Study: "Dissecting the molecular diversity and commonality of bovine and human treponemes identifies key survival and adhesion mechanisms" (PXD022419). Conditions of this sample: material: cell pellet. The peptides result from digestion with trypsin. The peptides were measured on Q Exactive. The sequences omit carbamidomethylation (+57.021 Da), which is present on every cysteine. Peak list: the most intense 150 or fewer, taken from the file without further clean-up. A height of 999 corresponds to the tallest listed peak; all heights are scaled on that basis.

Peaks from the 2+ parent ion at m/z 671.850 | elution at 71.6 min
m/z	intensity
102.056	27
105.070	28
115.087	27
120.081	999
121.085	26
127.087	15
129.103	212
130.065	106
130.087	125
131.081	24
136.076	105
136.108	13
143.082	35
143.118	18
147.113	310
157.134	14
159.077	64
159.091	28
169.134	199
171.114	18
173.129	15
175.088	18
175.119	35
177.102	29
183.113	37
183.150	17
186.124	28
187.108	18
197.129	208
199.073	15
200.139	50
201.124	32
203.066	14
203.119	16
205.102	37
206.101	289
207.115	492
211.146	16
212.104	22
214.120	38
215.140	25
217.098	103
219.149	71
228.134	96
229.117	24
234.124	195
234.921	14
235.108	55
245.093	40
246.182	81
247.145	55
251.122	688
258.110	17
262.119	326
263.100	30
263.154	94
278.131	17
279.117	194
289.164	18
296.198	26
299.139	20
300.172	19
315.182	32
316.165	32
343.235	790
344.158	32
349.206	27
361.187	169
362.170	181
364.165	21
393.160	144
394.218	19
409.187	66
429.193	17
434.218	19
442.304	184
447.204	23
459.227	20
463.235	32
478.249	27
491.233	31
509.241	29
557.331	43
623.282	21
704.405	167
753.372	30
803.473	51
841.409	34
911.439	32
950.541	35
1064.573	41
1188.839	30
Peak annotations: y1 (147.113), y2 (246.182), y3 (343.235), y4 (442.304), y5 (557.331), y6 (704.405), y7 (803.473), y8 (950.541), y9 (1064.573), b2 (279.117), b3 (393.160), y1-H2O (129.103), y1-NH3 (130.087), a2 (251.122), int(VP-CO) (169.134), int(VP) (197.129), int(FV-CO) (219.149), int(FN-CO) (234.124), int(FV) (247.145), int(FN) (262.119), int(VPV) (296.198), int(NFV) (361.187), int(VFD) (362.170), int(FNF) (409.187), int(FDVP) (459.227), int(FVFD) (509.241), immonium F (120.081), immonium F isotope (121.085)
Sequence: MFNFVFDVPVK
Estimated probability: 0.99
Next best: n/a
Calculated monoisotopic mass: 1341.6791 Da
Bond coverage: 9 of 10
Source protein: Alcohol dehydrogenase iron-type/glycerol dehydrogenase GldA domain-containing protein (HMPREF9195_02382, A0AA87TDX6)
Position in protein: 1-11